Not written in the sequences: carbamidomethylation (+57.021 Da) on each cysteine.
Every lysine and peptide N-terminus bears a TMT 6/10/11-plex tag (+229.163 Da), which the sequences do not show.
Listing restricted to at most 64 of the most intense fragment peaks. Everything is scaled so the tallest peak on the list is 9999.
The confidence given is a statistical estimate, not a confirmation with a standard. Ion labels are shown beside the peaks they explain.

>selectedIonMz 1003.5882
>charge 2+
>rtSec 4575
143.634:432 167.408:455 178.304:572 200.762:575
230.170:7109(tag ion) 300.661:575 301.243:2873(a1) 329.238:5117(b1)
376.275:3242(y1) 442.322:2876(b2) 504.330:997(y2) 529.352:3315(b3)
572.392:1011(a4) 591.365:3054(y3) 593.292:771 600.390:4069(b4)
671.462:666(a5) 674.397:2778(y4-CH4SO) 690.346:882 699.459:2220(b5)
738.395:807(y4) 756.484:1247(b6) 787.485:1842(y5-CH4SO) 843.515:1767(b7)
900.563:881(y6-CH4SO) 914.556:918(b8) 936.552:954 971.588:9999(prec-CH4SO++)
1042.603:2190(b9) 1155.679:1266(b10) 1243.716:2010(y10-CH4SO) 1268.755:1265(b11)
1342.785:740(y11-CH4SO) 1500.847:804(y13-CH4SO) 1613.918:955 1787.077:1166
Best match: VLSAVGSAQLLM[Oxidation]SQK
Confidence in the match: secure, 99%
Alternative assignments: none
Modified residues: oxidation on M12
Bond coverage: 14 of 14
Stretches of unproven order: none

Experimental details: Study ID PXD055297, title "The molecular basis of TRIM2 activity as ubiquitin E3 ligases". The study's record names Homo sapiens and Mus musculus. Sample conditions: method: TMT isobaric labelling, high pH reversed-phase fractionation, nanoLC-MS/MS DDA; fraction: fraction 7. The protease here was trypsin. Ion dissociation was performed by HCD.